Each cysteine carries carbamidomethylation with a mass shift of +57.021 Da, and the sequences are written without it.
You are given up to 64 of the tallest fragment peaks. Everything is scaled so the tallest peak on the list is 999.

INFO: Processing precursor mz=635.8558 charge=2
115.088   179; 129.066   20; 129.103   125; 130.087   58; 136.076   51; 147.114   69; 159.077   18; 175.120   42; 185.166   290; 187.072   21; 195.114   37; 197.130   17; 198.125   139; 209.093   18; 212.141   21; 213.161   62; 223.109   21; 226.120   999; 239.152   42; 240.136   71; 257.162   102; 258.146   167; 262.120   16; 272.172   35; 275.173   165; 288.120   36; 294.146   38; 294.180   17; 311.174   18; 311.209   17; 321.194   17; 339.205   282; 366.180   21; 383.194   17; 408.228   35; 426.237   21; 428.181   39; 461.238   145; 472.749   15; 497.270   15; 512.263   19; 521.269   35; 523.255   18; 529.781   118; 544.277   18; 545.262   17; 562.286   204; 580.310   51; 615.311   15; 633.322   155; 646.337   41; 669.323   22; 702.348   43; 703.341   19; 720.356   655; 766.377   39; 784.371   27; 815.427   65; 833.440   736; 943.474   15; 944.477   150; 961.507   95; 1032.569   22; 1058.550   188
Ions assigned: y1+ = 147.11 | y2+ = 275.17 | y4+ = 461.24 | y5+ = 562.29 | y6+ = 633.32 | y7+ = 720.36 | y8+ = 833.44 | y9+ = 961.51 | y10+ = 1058.55 | y10++ = 529.78 | b2+ = 213.16 | y1-H2O+ = 129.10 | y1-NH3+ = 130.09 | y2-H2O+ = 257.16 | y2-NH3+ = 258.15 | y5-H2O+ = 544.28 | y5-NH3+ = 545.26 | y6-H2O+ = 615.31 | y7-H2O+ = 702.35 | y8-H2O+ = 815.43 | y9-NH3+ = 944.48 | y10-NH3++ = 521.27 | a2+ = 185.17 | internal SA = 159.08 | internal GE = 187.07 | internal VP = 197.13 | internal PQ-CO = 198.13 | internal PQ = 226.12 | internal TGE = 288.12 | internal PQL = 339.21 | internal PQLS = 426.24
Call: LVPQLSATGEQK
Assignment confidence: confident, 99%
Modified residues: none
Calculated mass: 1269.6929 Da
Error: +3.3 ppm
Bond coverage: 9 of 11
From protein: CTP synthase 2 (CTPS2, Q9NRF8)
Protein's organism: Homo sapiens
Measured neutral mass: 1269.697 Da

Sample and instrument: organism=Homo sapiens. Precursors were fragmented using HCD.